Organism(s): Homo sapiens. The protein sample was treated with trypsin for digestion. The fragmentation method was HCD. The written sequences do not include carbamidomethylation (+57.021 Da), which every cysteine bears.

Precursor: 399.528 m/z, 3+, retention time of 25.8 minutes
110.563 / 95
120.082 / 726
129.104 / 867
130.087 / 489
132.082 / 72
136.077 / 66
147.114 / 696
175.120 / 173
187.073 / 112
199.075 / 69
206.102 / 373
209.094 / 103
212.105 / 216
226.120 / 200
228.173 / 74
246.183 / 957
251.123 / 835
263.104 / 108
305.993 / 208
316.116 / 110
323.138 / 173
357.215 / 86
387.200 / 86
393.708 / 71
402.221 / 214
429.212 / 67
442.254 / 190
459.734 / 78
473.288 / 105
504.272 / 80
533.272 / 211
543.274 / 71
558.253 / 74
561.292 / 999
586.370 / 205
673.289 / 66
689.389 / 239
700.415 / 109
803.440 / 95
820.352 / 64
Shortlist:
- MFN[+0.9840]NKGEEVK [95%]
Modified residues: deamidation on N3
Share of listed intensity explained: 72%
Taxon: Homo sapiens
Measured neutral mass: 1195.562 Da
Marked peaks: Imm-F at 120.082; y1-H2O at 129.104; y1-NH3 at 130.087; y1 at 147.114; int. GE at 187.073; y2-H2O at 228.173; y2 at 246.183; a2 at 251.123; int. FN[+0.9840] at 263.104; int. GEE at 316.116; y3-H2O at 357.215; y7-NH3++ at 393.708; y7++ at 402.221; int. NKGE at 429.212; y8++ at 459.734; y4 at 504.272; y9++ at 533.272; y5 at 561.292; y6 at 689.389; y7 at 803.440